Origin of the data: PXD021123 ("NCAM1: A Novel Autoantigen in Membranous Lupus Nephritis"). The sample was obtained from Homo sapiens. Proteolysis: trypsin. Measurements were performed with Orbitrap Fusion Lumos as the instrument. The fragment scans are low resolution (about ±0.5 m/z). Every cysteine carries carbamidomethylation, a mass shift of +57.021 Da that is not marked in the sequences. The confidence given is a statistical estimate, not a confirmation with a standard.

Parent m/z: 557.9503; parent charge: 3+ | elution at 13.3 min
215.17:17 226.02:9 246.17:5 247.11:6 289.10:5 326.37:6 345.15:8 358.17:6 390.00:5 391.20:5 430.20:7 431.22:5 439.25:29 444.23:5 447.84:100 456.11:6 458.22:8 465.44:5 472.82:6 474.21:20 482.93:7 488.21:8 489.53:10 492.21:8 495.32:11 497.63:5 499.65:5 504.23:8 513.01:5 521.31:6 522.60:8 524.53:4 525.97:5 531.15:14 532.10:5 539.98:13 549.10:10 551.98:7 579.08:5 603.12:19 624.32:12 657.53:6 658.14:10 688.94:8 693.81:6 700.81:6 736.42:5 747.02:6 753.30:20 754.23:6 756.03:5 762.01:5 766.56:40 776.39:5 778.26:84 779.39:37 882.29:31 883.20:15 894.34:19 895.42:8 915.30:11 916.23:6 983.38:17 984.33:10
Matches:
1. TLKSFSMVDSSISNR	95%
PTMs: none | Chemical formula: C70H118N20O25S | Theoretical neutral mass: 1670.8298 Da | Bonds covered: 4 of 14 | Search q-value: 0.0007
Marked peaks:
215.17  b2
358.17  y3-H2O
430.20  b4
447.84  b8++
549.10  b10++
778.26  y7
779.39  y7 13C
894.34  b8
895.42  b8 13C